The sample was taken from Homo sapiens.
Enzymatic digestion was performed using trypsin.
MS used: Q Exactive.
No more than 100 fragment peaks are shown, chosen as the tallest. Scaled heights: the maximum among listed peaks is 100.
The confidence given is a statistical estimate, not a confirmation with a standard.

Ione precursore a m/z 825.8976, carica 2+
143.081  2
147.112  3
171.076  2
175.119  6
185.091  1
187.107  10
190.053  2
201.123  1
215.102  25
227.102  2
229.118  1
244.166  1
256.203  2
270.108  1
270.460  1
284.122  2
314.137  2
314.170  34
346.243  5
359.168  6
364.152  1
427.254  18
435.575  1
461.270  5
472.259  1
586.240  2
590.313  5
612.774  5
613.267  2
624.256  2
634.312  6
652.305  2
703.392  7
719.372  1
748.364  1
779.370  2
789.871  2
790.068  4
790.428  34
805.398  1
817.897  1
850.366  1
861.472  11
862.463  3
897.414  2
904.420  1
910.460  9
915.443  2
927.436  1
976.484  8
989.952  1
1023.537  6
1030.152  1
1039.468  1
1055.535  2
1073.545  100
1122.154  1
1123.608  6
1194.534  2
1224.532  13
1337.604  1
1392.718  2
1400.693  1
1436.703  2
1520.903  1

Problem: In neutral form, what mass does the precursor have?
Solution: It is 1649.781 Da, since (m/z − 1.00728) × 2 gives that value.

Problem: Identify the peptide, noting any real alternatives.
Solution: DVVIC[Trioxidation]PDASLEDAKK - strong

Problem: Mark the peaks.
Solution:
147.112  y1
187.107  a2
201.123  int. SL
215.102  b2
284.122  int. PDA
314.170  b3
346.243  y3
364.152  int. VIC[Trioxidation]
427.254  b4
461.270  y4
590.313  y5
612.774  y11²⁺
703.392  y6
790.428  y7
861.472  y8
976.484  y9
1055.535  y10-H2O
1073.545  y10
1224.532  y11
1436.703  y13

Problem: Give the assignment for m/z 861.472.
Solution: The peak at m/z 861.472 is y8: the last 8 residues (ASLEDAKK), charge 1+.

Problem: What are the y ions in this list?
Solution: y1, y3, y4, y5, y6, y7, y8, y9, y10, y11 and y13.